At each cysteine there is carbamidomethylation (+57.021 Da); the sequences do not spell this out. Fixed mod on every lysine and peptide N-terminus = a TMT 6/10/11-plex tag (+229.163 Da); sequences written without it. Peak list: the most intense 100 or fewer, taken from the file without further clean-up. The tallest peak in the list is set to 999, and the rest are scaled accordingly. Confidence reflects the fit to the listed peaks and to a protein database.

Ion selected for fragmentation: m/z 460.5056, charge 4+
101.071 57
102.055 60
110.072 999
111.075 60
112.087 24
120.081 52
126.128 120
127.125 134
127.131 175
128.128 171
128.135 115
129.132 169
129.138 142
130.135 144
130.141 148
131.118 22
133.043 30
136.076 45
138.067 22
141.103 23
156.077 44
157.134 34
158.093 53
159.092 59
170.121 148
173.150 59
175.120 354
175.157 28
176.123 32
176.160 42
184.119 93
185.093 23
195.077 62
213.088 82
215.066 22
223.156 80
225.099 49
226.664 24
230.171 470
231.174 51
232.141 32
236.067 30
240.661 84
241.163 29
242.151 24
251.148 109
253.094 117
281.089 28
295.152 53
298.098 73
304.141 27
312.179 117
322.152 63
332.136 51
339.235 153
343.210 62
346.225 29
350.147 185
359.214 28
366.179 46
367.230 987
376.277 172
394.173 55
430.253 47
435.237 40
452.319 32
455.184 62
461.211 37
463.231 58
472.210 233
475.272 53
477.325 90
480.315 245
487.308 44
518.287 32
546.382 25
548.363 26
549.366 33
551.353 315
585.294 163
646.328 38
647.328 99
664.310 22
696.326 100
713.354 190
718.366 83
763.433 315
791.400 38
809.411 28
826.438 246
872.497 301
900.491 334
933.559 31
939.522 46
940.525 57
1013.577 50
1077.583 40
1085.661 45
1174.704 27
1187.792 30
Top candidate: HLAPDHLLQICHR, 0.99
Molecular formula: C78[13C]4H132N25[15N]O20S | Theoretical neutral mass: 1837.9936 Da | Bond coverage: 11 of 12 | Organism: Homo sapiens | Order not fixed by the main ion series: P4-D5
Fragment annotation: 101.071 imm Q, 110.072 imm H, 111.075 imm H M+1, 112.087 imm R-NH3, 126.128 reporter ion, 127.125 reporter ion, 127.131 reporter ion, 128.128 reporter ion, 128.135 reporter ion, 129.132 reporter ion, 129.138 reporter ion, 130.135 reporter ion, 130.141 reporter ion, 133.043 imm C(cam), 158.093 y1-NH3, 175.120 y1, 176.123 y1 M+1, 184.119 b1²⁺, 185.093 int. PD-CO, 213.088 int. PD, 225.099 int. DH-CO, 230.171 tag ion, 231.174 tag ion M+1, 240.661 b2²⁺, 241.163 b2²⁺ M+1, 242.151 int. LQ, 253.094 int. DH, 295.152 y2-NH3, 298.098 int. CH, 312.179 y2, 339.235 a1, 350.147 int. PDH, 366.179 int. DHL, 367.230 b1, 452.319 a2, 455.184 y3-NH3, 463.231 int. PDHL, 472.210 y3, 480.315 b2, 551.353 b3, 585.294 y4, 696.326 y5-NH3, 713.354 y5, 763.433 b5, 809.411 y6-NH3, 826.438 y6, 872.497 a6, 900.491 b6, 939.522 y7, 1013.577 b7

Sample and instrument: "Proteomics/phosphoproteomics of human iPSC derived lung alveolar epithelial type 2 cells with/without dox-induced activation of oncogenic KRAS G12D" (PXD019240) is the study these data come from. The sample material stems from Homo sapiens. The sample: strain: iPSC line with NKX2-1 GFP and SFTPC tdTomato reporters; material: iPSC-derived alveolar epithelial type 2 cells; genotype: doxycycline-inducible KRAS G12D in AAVS1; extract: whole proteome; tmt mix: doxycycline vs vehicle. The peptides result from digestion with trypsin. Which instrument? Q Exactive HF-X. Multiply charged fragments may be listed at their singly charged m/z, since the data were charge-deconvoluted.